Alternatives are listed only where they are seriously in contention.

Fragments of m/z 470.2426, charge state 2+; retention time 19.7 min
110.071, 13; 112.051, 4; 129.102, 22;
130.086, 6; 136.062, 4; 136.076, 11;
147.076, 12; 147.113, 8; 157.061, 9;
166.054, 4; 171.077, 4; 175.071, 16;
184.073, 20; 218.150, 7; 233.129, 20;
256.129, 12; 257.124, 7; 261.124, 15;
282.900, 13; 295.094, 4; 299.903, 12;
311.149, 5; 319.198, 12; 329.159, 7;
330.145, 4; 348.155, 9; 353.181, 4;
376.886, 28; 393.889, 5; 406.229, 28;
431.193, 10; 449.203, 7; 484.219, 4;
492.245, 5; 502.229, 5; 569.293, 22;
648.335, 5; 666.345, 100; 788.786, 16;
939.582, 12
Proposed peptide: SSVPYSTAK
Probability correct: 0.99
Mods: none; Error: -0.3 ppm; Matched intensity: 64%; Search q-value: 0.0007; Measured neutral mass: 938.471 Da
Peaks accounted for: {"129.102": "y1-H2O", "130.086": "y1-NH3", "136.076": "immonium Y", "147.076": "a2", "147.113": "y1", "157.061": "b2-H2O", "175.071": "b2", "218.150": "y2", "233.129": "int. PY-CO", "256.129": "b3-H2O", "261.124": "int. PY", "319.198": "y3", "330.145": "int. PYS-H2O", "348.155": "int. PYS", "353.181": "b4-H2O", "406.229": "y4", "449.203": "int. PYST", "569.293": "y5", "648.335": "y6-H2O", "666.345": "y6"}

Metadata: The sample was sourced from Homo sapiens. No protease step here; the peptides were measured undigested. Mass spectrometer used: orbitrap.